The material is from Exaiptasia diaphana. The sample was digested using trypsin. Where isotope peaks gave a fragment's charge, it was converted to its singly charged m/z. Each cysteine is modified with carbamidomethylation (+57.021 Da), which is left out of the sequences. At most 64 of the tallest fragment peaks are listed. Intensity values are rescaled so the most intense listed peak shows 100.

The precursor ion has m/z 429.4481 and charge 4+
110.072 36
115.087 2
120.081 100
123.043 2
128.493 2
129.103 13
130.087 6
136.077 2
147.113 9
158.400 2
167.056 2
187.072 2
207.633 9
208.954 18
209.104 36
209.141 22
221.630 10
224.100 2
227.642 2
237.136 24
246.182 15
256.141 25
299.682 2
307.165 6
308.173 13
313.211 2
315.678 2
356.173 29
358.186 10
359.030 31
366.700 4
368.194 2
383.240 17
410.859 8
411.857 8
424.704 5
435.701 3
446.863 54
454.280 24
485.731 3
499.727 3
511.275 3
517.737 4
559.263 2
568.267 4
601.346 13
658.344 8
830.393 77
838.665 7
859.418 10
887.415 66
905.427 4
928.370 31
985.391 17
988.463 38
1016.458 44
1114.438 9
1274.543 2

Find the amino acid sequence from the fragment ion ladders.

Since the precursor at m/z 429.4481 has charge 4+, its neutral mass is 1713.763 Da.

y ions, from the C-terminus, starting at water plus a proton (19.018):
y1 147.113: +128.095 = K
y2 246.182: +99.069 = V
y3 383.240: +137.058 = H
y4 454.280: +71.040 = A
y5 601.346: +147.066 = F
Intact peptide (MH+) less the final y ion: 1113.42 = a gap that this step does not resolve

Starting from a proton (1.007), the b series reads from the N-terminus:
b2 313.211: +312.204 = possibly R + R
b(n) 928.370: +615.159 = a gap that this step does not resolve
b(n) 985.391: +57.021 = G
b(n) 1114.438: +129.047 = E

These singly charged ions give only part of the sequence: [312.204][615.159]GEFAHVK.

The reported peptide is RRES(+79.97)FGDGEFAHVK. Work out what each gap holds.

Gap 312.204 -> RR (312.202)
Gap 615.159 -> ES(+79.97)FGD (615.158)
Total: 1713.762 Da calculated, 1713.763 Da from the precursor.

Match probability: 99%
Assignments: 147.113 is y1 | 246.182 is y2 | 383.240 is y3 | 454.280 is y4 | 227.642 is y4^2+ | 601.346 is y5 | 313.211 is b2 | 221.630 is b3^2+ | 928.370 is b7 | 985.391 is b8 | 1114.438 is b9 | 129.103 is y1-18 | 130.087 is y1-17 | 511.275 is b4-98 | 256.141 is b4-98^2+ | 658.344 is b5-98 | 358.186 is b6-98^2+ | 830.393 is b7-98 | 887.415 is b8-98 | 1016.458 is b9-98 | 187.072 is int GE | 209.104 is int AH | 209.141 is int HV-28 | 237.136 is int HV | 308.173 is int AHV | 356.173 is int FAH | 110.072 is immonium H | 120.081 is immonium F